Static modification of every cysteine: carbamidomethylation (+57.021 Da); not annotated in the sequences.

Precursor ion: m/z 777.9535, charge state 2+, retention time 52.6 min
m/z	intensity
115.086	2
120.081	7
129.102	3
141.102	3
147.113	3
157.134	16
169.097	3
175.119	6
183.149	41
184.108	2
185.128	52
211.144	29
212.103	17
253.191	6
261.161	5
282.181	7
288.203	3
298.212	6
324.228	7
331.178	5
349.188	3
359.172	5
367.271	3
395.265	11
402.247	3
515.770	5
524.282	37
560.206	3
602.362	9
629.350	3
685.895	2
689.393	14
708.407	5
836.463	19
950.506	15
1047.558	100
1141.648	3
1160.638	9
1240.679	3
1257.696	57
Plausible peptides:
* IALPLPNFSSLNLR [99%]
Molecular formula: C72H119N19O19 | Neutral mass: 1553.892 Da
Matched peaks:
m/z 175.119: y1
m/z 288.203: y2
m/z 402.247: y3
m/z 602.362: y5
m/z 689.393: y6
m/z 836.463: y7
m/z 950.506: y8
m/z 1047.558: y9
m/z 524.282: y9(2+)
m/z 1160.638: y10
m/z 1257.696: y11
m/z 629.350: y11(2+)
m/z 685.895: y12(2+)
m/z 185.128: b2
m/z 298.212: b3
m/z 395.265: b4
m/z 515.770: y9-17(2+)
m/z 1240.679: y11-17
m/z 157.134: a2
m/z 367.271: a4
m/z 183.149: internal LP-28
m/z 184.108: internal PN-28
m/z 211.144: internal LP
m/z 212.103: internal PN
m/z 282.181: internal ALP
m/z 324.228: internal LPL
m/z 359.172: internal PNF
m/z 120.081: Imm-F

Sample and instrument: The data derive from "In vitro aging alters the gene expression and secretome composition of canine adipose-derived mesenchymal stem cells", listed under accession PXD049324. Taxonomy: Canis lupus familiaris. enzyme=trypsin. The peptides were measured on Q Exactive Plus.